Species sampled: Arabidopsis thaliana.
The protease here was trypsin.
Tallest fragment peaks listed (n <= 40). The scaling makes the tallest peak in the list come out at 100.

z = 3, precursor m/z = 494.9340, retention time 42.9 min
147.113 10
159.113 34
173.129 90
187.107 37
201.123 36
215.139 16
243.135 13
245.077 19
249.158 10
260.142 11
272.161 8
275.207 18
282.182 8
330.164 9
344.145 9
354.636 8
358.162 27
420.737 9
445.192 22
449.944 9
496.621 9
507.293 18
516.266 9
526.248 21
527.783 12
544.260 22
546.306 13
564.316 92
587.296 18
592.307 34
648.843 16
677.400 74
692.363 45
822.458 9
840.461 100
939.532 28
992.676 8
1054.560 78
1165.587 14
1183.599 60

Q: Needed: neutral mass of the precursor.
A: Take the m/z, subtract 1.00728, multiply what remains by 3, and you get 1481.780 Da.

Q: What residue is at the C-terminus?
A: Lysine, K.

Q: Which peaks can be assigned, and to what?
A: 147.113 = y1 +K | 275.207 = y2 +K | 507.293 = y4 +TM | 564.316 = y5 +G | 677.400 = y6 +L | 840.461 = y7 +Y | 420.737 = y7++ | 939.532 = y8 +V | 1054.560 = y9 +D | 527.783 = y9++ | 1183.599 = y10 +E | 592.307 = y10++ | 648.843 = y11++ +L | 692.363 = y12++ +S | 187.107 = b2 +VS | 544.260 = b5 +LED | 546.306 = y5-H2O | 822.458 = y7-H2O | 1165.587 = y10-H2O | 282.182 = b3-H2O | 526.248 = b5-H2O | 159.113 = a2 | 516.266 = a5 | 173.129 = int(SL-CO) | 201.123 = int(SL) | 215.139 = int(LE-CO) | 243.135 = int(LE) | 245.077 = int(ED) | 260.142 = int(MK) | 272.161 = int(LGT) | 330.164 = int(SLE) | 344.145 = int(EDV) | 358.162 = int(LED) | 445.192 = int(SLED)

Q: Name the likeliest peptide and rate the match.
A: VSLEDVYLGTMKK
Probability correct: 99%

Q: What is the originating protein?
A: Chaperone protein dnaJ 3 (ATJ3, Q94AW8), residues 127 to 139; it is shared, with other genes numbering 2.